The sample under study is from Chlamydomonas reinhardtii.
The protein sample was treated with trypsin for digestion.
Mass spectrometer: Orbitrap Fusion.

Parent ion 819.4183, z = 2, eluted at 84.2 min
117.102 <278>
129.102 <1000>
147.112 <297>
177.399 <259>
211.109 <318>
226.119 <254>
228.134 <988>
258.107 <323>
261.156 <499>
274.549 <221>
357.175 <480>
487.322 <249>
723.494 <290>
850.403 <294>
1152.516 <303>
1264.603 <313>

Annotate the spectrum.
147.112	y(1)
261.156	y(2)
487.322	y(4)
228.134	b(2)
357.175	b(3)
850.403	b(7)
1264.603	b(10)
129.102	y(1)-H2O
211.109	b(2)-NH3
258.107	internal QE

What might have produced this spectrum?
VQEVQHEWDLLNK (prob. 99%)

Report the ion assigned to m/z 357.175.
The peak at m/z 357.175 belongs to b(3), i.e. the first 3 residues (VQE), charge 1+.

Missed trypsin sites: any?
Missed sites: 0.

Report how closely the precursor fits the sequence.
Taking 819.4177 as the calculated m/z, the error equals +0.7 ppm.

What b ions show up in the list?
b2, b3, b7 and b10.